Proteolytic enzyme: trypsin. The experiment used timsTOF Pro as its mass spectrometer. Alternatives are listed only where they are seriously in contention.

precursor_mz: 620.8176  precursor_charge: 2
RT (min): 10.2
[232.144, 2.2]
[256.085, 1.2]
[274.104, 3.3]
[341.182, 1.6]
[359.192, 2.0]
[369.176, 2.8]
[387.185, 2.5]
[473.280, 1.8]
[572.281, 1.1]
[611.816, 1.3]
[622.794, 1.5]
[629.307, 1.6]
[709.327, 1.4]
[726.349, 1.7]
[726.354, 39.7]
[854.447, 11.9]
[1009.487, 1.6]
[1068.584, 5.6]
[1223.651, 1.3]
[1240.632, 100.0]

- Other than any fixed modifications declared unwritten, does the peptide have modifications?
  No.

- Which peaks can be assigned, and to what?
  y2 232.144
y5 572.281
y6 629.307
y7 726.354
y8 854.447
y10 1068.584
b3 274.104
b4 387.185
b10 1009.487
y7-NH3 709.327
b4-H2O 369.176
a4 359.192
p-H2O(2+) 611.816
p 1240.632

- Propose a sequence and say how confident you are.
  GDTIKPGPQDGR [high, 99%]

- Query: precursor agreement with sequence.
  A theoretical m/z of 620.8177 puts the error at -0.1 ppm.

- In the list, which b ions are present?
  b3, b4 and b10.